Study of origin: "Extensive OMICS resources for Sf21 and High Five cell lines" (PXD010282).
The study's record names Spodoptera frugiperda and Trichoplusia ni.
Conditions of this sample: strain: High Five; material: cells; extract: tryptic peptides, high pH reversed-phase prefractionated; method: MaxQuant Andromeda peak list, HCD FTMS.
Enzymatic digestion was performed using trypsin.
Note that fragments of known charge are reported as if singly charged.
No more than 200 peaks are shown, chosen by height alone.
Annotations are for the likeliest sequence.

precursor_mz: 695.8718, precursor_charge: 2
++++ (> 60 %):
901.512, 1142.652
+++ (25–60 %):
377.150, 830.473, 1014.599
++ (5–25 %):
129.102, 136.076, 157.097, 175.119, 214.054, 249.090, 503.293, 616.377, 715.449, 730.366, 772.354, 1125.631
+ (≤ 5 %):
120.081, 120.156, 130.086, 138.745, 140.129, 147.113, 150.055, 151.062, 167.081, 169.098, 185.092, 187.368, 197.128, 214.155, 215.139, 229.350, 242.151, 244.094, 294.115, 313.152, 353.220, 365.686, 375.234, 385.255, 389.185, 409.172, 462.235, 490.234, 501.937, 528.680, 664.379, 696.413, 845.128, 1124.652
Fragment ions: 175.119 y1+ +R | 375.234 y3+ +SL | 503.293 y4+ +Q | 616.377 y5+ +L | 715.449 y6+ +V | 830.473 y7+ +D | 901.512 y8+ +A | 1014.599 y9+ +I | 1142.652 y10+ +Q | 249.090 b2+ +TM(ox) | 377.150 b3+ +Q | 490.234 b4+ +I | 1124.652 y10-H2O+ | 1125.631 y10-NH3+ | 185.092 b2-CH4SO+ | 313.152 b3-CH4SO+ | 214.155 internal QI-CO | 242.151 internal QI | 389.185 internal M(ox)QI
Proposed sequence: TM(ox)QIADVLQSLR
Conf.: very strong, 99%
Other possibilities: none found
Mods: oxidation on M2 | Matched intensity: 78% | Bonds covered: 9 of 11 | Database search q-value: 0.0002 | Protein: Uncharacterized protein YJR142W (LOC113495476, A0A7E5VPF4) | Species: Trichoplusia ni | Precursor neutral mass: 1389.729 Da